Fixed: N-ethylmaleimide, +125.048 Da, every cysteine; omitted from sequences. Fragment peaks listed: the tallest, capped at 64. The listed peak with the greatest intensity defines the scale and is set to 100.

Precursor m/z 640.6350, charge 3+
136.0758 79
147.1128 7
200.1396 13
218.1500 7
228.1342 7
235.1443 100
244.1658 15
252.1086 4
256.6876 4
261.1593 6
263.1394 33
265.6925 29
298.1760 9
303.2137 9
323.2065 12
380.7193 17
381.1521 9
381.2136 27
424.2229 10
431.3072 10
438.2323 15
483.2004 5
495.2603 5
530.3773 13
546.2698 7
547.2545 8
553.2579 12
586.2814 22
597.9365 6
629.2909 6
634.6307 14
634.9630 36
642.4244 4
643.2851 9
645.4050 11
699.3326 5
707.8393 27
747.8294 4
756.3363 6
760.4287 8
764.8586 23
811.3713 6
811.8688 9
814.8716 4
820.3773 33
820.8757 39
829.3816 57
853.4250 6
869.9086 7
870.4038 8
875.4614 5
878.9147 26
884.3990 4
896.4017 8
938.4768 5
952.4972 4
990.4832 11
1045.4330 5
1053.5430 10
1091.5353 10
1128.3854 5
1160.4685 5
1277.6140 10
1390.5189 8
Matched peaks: 147.1128 -> y1 +K; 303.2137 -> y2 +R; 431.3072 -> y3 +K; 530.3773 -> y4 +V; 265.6925 -> y4++; 645.4050 -> y5 +D; 323.2065 -> y5++; 760.4287 -> y6 +D; 380.7193 -> y6++; 875.4614 -> y7 +D; 438.2323 -> y7++; 990.4832 -> y8 +D; 1091.5353 -> y9 +T; 546.2698 -> y9++; 1277.6140 -> y10 +W; 707.8393 -> y11++ +H; 764.8586 -> y12++ +N; 829.3816 -> y13++ +E; 553.2579 -> y13+++; 878.9147 -> y14++ +V; 586.2814 -> y14+++; 263.1394 -> b2 +YV; 643.2851 -> b5 +ENH; 1045.4330 -> b8 +WTD; 1160.4685 -> b9 +D; 1390.5189 -> b11 +DD; 699.3326 -> y11-NH3++; 820.3773 -> y13-H2O++; 820.8757 -> y13-NH3++; 869.9086 -> y14-H2O++; 870.4038 -> y14-NH3++; 235.1443 -> a2; 634.6307 -> parent-H2O+++; 634.9630 -> parent-NH3+++; 252.1086 -> internal NH; 381.1521 -> internal ENH; 136.0758 -> immonium Y
Candidate: YVENHWTDDDDVKRK
Confidence: 0.99
Mods: none
Mass error: +1.2 ppm
Intensity explained: 78%
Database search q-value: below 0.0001
From protein: Importin-9 (Ipo9, Q9VGP4)

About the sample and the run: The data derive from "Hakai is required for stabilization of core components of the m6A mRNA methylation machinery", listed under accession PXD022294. Organism of origin: Drosophila melanogaster. The sample: strain: S2R+; material: cells; genotype: control knockdown (lacZ dsRNA). enzyme=trypsin. Fragmentation by HCD; spectra measured on Q Exactive Plus.